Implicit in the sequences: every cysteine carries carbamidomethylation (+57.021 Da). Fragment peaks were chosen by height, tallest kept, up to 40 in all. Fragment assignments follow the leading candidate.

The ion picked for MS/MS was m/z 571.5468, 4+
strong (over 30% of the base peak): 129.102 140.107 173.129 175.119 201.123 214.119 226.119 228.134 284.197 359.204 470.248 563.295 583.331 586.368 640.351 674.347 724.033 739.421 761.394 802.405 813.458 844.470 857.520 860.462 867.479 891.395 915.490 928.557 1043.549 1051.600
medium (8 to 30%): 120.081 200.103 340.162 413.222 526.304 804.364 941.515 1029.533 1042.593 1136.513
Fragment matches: 175.119 -> y1 +R, 470.248 -> y4 +THG, 583.331 -> y5 +L, 739.421 -> y7 +GV, 867.479 -> y8 +Q, 1051.600 -> y9 +K[Propionyl], 526.304 -> y9^2, 640.351 -> y11^2 +PM, 724.033 -> y20^3, 201.123 -> b2 +IS, 173.129 -> a2, 413.222 -> int. PMK[Propionyl], 120.081 -> immonium F
Sequence: ISGGNDKQGFPMK[Propionyl]QGVLTHGR
How sure: 90%
Modifications: propionylation on K13 | Calculated monoisotopic mass: 2282.1590 Da | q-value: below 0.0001 | Organism: Homo sapiens

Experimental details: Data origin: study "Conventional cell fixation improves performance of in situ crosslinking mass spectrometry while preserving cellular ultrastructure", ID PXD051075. The study covers Escherichia coli and Homo sapiens. Experimental condition: strain: A549; material: cells; treatment: 4% formaldehyde fixation; dose: 1 mM labeling reagent; time: 30 min labeling; medium: Ham's F-12K with 10% FBS. Digested with trypsin. Precursors were fragmented using HCD; instrument: Orbitrap Eclipse.